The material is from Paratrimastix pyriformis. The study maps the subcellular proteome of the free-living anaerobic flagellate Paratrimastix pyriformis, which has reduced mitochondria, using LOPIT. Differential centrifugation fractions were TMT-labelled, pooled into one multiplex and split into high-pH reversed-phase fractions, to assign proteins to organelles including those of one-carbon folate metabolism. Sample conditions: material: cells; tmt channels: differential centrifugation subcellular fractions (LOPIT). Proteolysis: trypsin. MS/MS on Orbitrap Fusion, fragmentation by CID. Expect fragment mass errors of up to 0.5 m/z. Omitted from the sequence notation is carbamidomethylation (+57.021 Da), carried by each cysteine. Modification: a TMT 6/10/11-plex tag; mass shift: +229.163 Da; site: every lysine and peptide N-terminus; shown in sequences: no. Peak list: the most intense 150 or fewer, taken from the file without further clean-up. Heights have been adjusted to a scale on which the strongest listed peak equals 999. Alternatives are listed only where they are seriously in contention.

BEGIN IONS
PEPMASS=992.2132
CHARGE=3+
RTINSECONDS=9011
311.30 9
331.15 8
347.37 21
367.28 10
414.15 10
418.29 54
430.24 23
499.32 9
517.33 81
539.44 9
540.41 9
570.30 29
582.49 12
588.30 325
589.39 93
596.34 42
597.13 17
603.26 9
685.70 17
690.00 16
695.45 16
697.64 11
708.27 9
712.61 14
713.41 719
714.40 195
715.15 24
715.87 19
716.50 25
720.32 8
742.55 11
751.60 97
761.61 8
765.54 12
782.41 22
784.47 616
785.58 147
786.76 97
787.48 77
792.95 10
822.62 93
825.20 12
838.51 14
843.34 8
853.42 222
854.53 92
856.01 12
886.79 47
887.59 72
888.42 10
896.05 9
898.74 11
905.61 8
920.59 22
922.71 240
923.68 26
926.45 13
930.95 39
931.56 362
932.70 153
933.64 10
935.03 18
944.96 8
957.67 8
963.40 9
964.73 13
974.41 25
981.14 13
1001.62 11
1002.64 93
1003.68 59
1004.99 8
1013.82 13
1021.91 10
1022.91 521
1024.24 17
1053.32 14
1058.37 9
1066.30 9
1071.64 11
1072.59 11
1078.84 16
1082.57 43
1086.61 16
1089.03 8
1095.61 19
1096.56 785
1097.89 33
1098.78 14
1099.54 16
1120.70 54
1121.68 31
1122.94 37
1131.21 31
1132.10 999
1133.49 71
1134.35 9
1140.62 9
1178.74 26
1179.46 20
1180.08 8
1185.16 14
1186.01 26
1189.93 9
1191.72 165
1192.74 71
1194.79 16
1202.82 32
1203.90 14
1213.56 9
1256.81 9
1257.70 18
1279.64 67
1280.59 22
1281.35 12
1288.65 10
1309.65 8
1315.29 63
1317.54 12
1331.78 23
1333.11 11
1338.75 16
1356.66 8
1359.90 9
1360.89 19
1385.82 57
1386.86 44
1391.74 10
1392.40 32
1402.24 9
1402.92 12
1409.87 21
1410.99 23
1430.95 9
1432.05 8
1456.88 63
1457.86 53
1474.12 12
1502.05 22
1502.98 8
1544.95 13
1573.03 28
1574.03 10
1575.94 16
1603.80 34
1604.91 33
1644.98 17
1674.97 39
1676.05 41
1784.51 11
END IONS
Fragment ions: 418.29 is y4, 430.24 is b2, 517.33 is y5 or b3, 570.30 is b4-18, 588.30 is b4, 589.39 is b4 13C, 713.41 is y7, 714.40 is y7 13C, 751.60 is b14^2, 782.41 is b6, 784.47 is y8, 785.58 is y8 13C, 822.62 is b16^2, 853.42 is b7, 854.53 is b7 13C, 922.71 is b18^2, 931.56 is y9, 932.70 is y9 13C, 1002.64 is y10, 1003.68 is y10 13C, 1022.91 is b20^2, 1096.56 is b21^2, 1132.10 is b22^2, 1191.72 is b10, 1192.74 is b10 13C, 1573.03 is b15, 1574.03 is b15 13C
Proposed sequence: TVSAPPAPQLPAAAAAEAEAFAPVVATAR - high, 99%
PTMs: only the fixed ones
Precursor mass error: +1.7 ppm
Explained intensity: 71%
Bonds covered: 14 of 28
Measured neutral mass: 2973.618 Da